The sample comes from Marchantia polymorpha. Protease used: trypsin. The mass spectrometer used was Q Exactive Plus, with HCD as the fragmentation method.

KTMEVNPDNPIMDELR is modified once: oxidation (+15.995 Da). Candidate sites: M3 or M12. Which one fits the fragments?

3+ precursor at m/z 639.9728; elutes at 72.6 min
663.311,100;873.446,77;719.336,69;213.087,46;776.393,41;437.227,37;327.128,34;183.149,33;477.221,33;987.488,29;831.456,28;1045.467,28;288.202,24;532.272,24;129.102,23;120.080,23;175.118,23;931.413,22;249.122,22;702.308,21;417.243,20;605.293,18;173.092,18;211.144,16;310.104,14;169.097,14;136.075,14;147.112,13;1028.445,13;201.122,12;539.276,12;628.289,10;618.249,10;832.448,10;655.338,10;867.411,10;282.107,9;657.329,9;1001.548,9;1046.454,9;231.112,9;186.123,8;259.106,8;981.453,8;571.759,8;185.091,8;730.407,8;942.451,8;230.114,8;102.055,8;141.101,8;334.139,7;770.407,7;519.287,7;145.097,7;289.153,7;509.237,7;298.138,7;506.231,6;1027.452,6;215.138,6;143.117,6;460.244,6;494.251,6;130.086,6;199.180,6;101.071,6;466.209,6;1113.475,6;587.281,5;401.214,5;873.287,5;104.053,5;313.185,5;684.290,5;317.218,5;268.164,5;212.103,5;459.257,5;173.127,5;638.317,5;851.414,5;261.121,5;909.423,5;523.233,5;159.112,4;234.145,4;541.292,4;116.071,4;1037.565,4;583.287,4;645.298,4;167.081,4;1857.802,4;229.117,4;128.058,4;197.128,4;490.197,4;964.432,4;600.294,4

Ion(s) y5 at 663.311, b6 at 719.336 and y7 at 873.446: match for M3, no match for M12. The residue carrying it is M3: KTM(+15.99)EVNPDNPIMDELR.

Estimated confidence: confident
Assignments:
m/z 663.311: y5
m/z 873.446: y7
m/z 719.336: b6
m/z 213.087: internal PD
m/z 776.393: y6
m/z 437.227: y7++
m/z 327.128: internal NPD
m/z 183.149: internal PI-CO
m/z 987.488: y8
m/z 1045.467: b9
m/z 288.202: y2
m/z 532.272: y4
m/z 175.118: y1
m/z 931.413: b8
m/z 702.308: b6-NH3
m/z 417.243: y3
m/z 605.293: b5
m/z 211.144: internal PI
m/z 201.122: internal EV-CO
m/z 655.338: b6-CH4SO
m/z 867.411: b8-CH4SO
m/z 571.759: b10++
m/z 185.091: internal PD-CO
m/z 102.055: immonium E
m/z 506.231: b4
m/z 1027.452: b9-H2O
m/z 494.251: y8++
m/z 466.209: b8++
m/z 587.281: b5-H2O
m/z 104.053: immonium M
m/z 313.185: b3-CH4SO
m/z 212.103: internal NP
m/z 523.233: b9++
m/z 541.292: b5-CH4SO
m/z 645.298: y5-H2O
m/z 229.117: internal EV
m/z 490.197: internal M(+15.99)EVN
m/z 600.294: y10++